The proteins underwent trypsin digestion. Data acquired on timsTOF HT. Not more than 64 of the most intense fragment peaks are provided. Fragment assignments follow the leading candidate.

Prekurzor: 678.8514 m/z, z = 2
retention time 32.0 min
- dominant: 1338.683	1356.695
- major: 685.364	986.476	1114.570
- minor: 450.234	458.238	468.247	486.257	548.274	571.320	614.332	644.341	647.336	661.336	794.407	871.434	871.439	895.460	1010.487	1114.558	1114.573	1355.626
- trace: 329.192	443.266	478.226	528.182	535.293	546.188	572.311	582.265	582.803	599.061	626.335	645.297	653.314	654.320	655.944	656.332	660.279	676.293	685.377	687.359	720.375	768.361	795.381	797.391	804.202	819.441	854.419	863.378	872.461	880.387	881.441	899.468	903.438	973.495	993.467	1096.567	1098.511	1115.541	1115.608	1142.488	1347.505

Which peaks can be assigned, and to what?
329.192 is y3, 458.238 is y4, 571.320 is y5, 685.364 is y6, 871.439 is y7, 986.476 is y8, 1114.570 is y9, 614.332 is y10++, 486.257 is b4, 899.468 is b7, 450.234 is b7++, 854.419 is y7-NH3, 1096.567 is y9-H2O, 468.247 is b4-H2O, 654.320 is b5-H2O, 768.361 is b6-H2O, 881.441 is b7-H2O, 1010.487 is b8-H2O, 1356.695 is parent

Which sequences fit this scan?
  ELKDWNIEGPR | very high

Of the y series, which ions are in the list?
y3, y4, y5, y6, y7, y8, y9 and y10.

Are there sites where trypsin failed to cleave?
1, on the C-terminal side of K3.

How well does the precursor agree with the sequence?
Theoretical m/z = 678.8490, thus error = +3.6 ppm.